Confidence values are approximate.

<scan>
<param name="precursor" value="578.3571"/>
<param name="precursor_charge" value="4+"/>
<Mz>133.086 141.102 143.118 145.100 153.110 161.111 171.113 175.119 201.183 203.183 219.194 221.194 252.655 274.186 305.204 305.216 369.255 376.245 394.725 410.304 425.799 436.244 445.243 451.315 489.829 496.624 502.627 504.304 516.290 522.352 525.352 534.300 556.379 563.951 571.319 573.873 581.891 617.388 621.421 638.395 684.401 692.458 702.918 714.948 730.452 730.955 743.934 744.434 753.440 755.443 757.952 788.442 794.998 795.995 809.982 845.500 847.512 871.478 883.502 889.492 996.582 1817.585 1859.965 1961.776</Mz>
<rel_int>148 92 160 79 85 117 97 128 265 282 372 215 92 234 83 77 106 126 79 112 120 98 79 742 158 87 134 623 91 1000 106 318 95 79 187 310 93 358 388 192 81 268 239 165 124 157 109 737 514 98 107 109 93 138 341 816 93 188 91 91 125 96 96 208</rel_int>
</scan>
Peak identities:
ion	m/z
y1	451.315
y2	522.352
y3	621.421
y4	692.458
y10^2	847.512
b1	376.245
b2	504.304
b3	617.388
b5^2	573.873
b6^2	638.395
b7^2	702.918
b8^2	753.440
b9^2	809.982
b10^2	845.500
b8-H2O^2	744.434
AV-CO internal	143.118
AV internal	171.113
PK(itraq8)EE internal	788.442
PK(itraq8)EET internal	889.492
cleaved tag	305.216
Peptide: (itraq8)-AQLPK(itraq8)EETLAVAK(itraq8)
Estimated probability: 99%
Mods: an iTRAQ 8-plex tag on the N-terminus, an iTRAQ 8-plex tag on K5 and an iTRAQ 8-plex tag on K13
Molecular formula: C83[13C]21H180N25[15N]3O29
Calculated mass: 2309.4087 Da
Bond coverage: 11 of 12
Observed mass: 2309.399 Da
Order taken from the database: P4-K5

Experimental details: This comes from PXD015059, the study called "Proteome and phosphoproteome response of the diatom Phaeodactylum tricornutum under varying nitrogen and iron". The biological source of the sample is Phaeodactylum tricornutum. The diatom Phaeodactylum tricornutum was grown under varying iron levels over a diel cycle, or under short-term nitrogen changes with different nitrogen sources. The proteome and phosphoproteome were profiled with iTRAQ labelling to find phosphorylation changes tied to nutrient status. Sample conditions: material: cells; fraction: fraction 3. Run on LTQ Orbitrap Velos.